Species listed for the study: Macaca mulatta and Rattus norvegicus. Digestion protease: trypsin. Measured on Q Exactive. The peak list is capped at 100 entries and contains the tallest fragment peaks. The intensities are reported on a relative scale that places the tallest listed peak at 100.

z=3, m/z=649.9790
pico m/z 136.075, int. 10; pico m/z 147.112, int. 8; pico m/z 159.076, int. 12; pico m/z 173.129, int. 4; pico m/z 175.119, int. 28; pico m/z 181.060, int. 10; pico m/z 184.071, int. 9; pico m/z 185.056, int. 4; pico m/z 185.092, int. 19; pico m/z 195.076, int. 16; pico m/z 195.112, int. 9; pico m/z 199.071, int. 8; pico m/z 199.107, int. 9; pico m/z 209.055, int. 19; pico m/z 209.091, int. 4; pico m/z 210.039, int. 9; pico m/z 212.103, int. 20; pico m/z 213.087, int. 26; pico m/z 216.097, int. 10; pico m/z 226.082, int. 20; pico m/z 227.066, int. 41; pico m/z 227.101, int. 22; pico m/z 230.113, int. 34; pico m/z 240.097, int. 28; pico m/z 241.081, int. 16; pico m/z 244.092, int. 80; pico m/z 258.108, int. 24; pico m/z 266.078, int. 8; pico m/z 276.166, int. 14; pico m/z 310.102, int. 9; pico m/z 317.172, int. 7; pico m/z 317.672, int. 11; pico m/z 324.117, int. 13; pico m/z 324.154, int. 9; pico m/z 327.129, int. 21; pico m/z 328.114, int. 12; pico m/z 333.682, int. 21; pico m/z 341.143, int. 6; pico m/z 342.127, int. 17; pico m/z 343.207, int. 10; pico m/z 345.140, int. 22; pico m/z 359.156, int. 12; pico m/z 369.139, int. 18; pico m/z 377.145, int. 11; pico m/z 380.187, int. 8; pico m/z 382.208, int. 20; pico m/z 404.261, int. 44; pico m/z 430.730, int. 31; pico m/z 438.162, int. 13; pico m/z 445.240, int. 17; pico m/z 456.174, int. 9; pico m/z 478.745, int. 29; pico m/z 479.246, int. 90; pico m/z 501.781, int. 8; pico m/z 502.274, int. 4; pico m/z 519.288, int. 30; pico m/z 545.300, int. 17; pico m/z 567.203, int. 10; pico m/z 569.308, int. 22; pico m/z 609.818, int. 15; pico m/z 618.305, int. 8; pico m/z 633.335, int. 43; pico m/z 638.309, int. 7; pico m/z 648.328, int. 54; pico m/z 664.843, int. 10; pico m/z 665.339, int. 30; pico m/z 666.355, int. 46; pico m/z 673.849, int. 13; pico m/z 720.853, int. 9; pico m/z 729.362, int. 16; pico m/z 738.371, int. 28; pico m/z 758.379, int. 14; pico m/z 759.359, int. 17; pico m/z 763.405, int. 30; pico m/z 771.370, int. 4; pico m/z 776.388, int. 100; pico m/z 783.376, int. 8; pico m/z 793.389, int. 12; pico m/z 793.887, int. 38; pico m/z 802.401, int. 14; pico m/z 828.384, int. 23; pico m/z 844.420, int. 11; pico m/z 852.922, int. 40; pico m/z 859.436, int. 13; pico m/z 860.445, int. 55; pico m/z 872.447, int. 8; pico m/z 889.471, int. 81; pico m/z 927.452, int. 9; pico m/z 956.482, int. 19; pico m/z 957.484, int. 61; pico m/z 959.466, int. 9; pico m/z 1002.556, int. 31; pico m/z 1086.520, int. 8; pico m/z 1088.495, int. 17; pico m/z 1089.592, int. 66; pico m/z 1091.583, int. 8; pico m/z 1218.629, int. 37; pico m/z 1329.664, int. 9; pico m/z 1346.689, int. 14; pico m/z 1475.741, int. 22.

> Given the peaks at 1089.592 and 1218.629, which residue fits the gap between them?
The gap is 129.037, which matches glutamate (E), residue mass 129.043.

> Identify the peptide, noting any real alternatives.
DQTQEQESLLQEDKTR - 0.99

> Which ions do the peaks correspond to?
776.388 y6, 889.471 y7, 244.092 b2, 1089.592 y9, 648.328 y5, 404.261 y3, 227.066 b2-17, 852.922 y14(2+), 793.887 y13-17(2+), 1218.629 y10, 230.113 internal QT, 1002.556 y8, 519.288 y4, 665.339 y11-17(2+), 738.371 y12(2+), 240.097 internal QE-18, 175.119 y1, 258.108 internal QE, 345.140 b3, 1475.741 y12, 327.129 b3-18, 212.103 internal QT-18, 226.082 b2-18, 759.359 y6-17, 445.240 y7(2+), 545.300 y9(2+), 729.362 y12-18(2+), 609.818 y10(2+), 1346.689 y11, 758.379 y6-18, 802.401 y13(2+), 276.166 y2, 673.849 y11(2+), 328.114 b3-17, 793.389 y13-18(2+), 359.156 internal TQE, 664.843 y11-18(2+), 216.097 a2, 456.174 b4-17, 1329.664 y11-17, 380.187 y6-17(2+), 501.781 y8(2+), 872.447 y7-17, 341.143 internal TQE-18

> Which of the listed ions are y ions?
y1, y2, y3, y4, y5, y6, y7, y8, y9, y10, y11, y12, y13 and y14.

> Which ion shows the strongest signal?
Identity of m/z 776.388: y6 - the last 6 residues (QEDKTR), charge 1+.

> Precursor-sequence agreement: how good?
The theoretical m/z is 649.9800, which gives an error of -1.5 ppm.